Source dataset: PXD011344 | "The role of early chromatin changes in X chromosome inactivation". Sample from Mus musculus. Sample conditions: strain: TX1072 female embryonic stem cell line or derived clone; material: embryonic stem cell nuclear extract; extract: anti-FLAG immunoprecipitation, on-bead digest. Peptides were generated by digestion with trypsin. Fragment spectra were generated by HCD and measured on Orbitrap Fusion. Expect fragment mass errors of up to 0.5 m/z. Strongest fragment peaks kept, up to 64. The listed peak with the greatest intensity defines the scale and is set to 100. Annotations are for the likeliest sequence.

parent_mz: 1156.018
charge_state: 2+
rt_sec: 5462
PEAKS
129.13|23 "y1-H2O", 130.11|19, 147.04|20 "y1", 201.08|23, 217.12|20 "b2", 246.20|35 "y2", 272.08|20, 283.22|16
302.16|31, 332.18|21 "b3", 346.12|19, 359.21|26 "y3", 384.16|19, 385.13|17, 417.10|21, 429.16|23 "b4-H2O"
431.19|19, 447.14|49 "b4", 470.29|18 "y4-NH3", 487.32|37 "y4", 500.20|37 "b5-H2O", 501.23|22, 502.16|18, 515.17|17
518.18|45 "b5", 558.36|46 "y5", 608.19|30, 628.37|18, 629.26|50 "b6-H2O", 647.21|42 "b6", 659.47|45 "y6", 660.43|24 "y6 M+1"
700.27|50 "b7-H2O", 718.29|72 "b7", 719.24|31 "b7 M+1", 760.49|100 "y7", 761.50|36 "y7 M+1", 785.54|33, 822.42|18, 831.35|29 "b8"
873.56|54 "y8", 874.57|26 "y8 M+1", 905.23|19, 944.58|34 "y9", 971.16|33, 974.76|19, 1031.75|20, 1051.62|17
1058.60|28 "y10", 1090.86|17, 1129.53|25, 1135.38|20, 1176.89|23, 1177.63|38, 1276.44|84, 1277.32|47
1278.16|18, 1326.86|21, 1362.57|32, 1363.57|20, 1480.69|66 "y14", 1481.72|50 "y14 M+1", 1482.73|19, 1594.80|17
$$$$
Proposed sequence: TDDDAEAICS(-h2o)M(ox)CNALTTAQIVK (85%)
Modifications: dehydration on S10 and oxidation on M11
Chemical formula: C93H155N25O37S3
Theoretical neutral mass: 2310.0178 Da
Matched intensity: 57%
Cleavages seen: 17 of 21
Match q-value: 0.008
Protein match: Unconventional myosin-Va (Myo5a, Q99104)
Protein positions: 1758-1779
Observed mass: 2310.021 Da
Residues whose order the peaks leave open: T1-D2, C9-C12